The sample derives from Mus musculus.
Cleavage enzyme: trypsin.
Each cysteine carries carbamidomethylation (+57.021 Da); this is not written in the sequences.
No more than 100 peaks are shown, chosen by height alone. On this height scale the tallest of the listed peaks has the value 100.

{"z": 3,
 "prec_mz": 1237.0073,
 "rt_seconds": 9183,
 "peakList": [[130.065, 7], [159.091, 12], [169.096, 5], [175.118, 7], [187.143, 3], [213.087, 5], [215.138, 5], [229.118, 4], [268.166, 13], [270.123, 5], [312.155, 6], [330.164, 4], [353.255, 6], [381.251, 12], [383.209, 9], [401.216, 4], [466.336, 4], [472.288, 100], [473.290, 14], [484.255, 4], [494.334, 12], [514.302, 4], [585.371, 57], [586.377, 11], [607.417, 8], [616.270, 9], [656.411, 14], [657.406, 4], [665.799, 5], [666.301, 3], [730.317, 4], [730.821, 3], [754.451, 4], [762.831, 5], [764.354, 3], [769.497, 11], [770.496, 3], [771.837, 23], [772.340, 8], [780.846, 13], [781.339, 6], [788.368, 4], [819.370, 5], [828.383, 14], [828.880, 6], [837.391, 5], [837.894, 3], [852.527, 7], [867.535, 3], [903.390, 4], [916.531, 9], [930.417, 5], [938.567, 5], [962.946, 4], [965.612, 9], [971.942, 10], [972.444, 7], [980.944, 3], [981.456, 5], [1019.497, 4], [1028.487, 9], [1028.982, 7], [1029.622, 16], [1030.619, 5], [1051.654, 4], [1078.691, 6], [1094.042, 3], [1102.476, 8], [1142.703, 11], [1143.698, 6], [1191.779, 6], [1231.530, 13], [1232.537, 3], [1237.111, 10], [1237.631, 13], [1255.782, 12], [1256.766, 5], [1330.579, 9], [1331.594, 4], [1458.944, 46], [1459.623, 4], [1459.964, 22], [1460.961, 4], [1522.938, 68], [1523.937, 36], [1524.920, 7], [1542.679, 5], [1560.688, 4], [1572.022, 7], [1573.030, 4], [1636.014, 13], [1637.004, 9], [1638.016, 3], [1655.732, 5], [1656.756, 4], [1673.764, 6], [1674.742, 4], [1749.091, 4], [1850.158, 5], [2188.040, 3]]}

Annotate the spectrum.
- y1 +R, 175.118
- y4 +PSL, 472.288
- y5 +L, 585.371
- y6 +A, 656.411
- y7 +I, 769.497
- y8 +M[Oxidation], 916.531
- y9 +I, 1029.622
- y10 +L, 1142.703
- y11 +I, 1255.782
- y14 +PAV, 1522.938
- y15 +L, 1636.014
- y16 +I, 1749.091
- y17 +T, 1850.158
- b2 +LT, 215.138
- b7, 788.368
- b8 +D, 903.390
- b10 +AQ, 1102.476
- b11 +E, 1231.530
- b11^2, 616.270
- b12 +V, 1330.579
- b12^2, 665.799
- b13 +E, 1459.623
- b13^2, 730.317
- b14 +T, 1560.688
- b14^2, 780.846
- b15 +I, 1673.764
- b15^2, 837.391
- b16^2 +W, 930.417
- b17^2 +T, 980.944
- b19^2 +IL, 1094.042
- y8-CH4SO, 852.527
- y9-CH4SO, 965.612
- y10-CH4SO, 1078.691
- y11-CH4SO, 1191.779
- y14-CH4SO, 1458.944
- y15-CH4SO, 1572.022
- b6-H2O^2, 312.155
- b14-H2O, 1542.679
- b14-H2O^2, 771.837
- b15-H2O, 1655.732
- b15-NH3, 1656.756
- b15-H2O^2, 828.383
- b17-H2O^2, 971.942
- b18-H2O^2, 1028.487
- a2, 187.143
- internal PA, 169.096
- internal EV, 229.118
- internal PAV, 268.166
- internal VET, 330.164
- internal LPAV, 381.251
- internal TIW-H2O, 383.209
- internal TIW, 401.216
- internal PAVIL, 494.334
- internal IWTI, 514.302
- internal PAVILI, 607.417
- imm W, 159.091
- y4+i, 473.290
- y5+i, 586.377
- b12^2+i, 666.301
- b13^2+i, 730.821
- y7+i, 770.496
- b14-H2O^2+i, 772.340
- b15-H2O^2+i, 828.880
- b15^2+i, 837.894
- b17-H2O^2+i, 972.444
- b18-H2O^2+i, 1028.982
- y9+i, 1030.619
- y10+i, 1143.698
- b11+i, 1232.537
- y14+i, 1523.937
- y15-CH4SO+i, 1573.030
- y15+i, 1637.004
- y15+2i, 1638.016

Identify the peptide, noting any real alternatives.
LTHTSTM[Oxidation]DAQEVETIWTILPAVILIM[Oxidation]IALPSLR - confident

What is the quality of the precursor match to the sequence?
The deviation from the calculated m/z of 1237.0033 is +3.2 ppm.

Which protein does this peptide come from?
Cytochrome c oxidase subunit 2 (Mtco2, P00405), residues 50 to 82.

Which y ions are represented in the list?
y1, y4, y5, y6, y7, y8, y9, y10, y11, y14, y15, y16 and y17.

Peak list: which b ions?
b2, b7, b8, b10, b11, b12, b13, b14, b15, b16, b17 and b19.